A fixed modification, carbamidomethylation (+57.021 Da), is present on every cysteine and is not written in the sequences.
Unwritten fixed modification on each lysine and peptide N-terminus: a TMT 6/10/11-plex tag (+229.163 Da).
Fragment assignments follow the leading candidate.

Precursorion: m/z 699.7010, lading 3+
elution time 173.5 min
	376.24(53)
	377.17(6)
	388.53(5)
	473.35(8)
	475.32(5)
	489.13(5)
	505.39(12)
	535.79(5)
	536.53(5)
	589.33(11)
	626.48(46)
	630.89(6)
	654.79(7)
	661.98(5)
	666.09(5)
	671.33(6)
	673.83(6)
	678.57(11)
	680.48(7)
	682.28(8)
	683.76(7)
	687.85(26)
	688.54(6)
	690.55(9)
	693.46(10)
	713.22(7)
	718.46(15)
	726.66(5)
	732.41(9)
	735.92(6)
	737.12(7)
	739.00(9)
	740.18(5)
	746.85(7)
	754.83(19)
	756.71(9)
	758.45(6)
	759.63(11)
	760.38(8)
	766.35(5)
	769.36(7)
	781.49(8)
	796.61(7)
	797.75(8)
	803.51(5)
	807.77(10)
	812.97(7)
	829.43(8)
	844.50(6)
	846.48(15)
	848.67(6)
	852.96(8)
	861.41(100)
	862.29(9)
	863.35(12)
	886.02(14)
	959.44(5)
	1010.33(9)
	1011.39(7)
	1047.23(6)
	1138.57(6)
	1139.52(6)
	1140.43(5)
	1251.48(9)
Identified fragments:
- y(1) +K, 376.24
- y(2) +V, 475.32
- y(3) +N, 589.33
- y(4) +E, 718.46
- y(5) +Q, 846.48
- y(6) +L, 959.44
- b(5), 732.41
- b(6) +M, 863.35
- b(7) +F, 1010.33
- b(8) +Q, 1138.57
- b(9) +L, 1251.48
- b(9) 2+, 626.48
- b(10) 2+ +Q, 690.55
- b(11) 2+ +E, 754.83
- b(13) 2+ +NV, 861.41
- y(5)-NH3, 829.43
- y(1) M+1, 377.17
- b(7) M+1, 1011.39
Best hit: VCGDAMFQLQENVK, 99%
PTMs: only the fixed ones
Formula: C85[13C]8H151N21[15N]2O27S2
Intensity explained: 50%
Cleavages seen: 9 of 13
Taxon: Homo sapiens
Precursor neutral mass: 2096.081 Da
Order not shown by the fragments: V1-A5

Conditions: The sample originates from Homo sapiens. Protein cleavage by trypsin. Measured on Orbitrap Fusion (CID). Fragment m/z values are accurate only to about 0.5.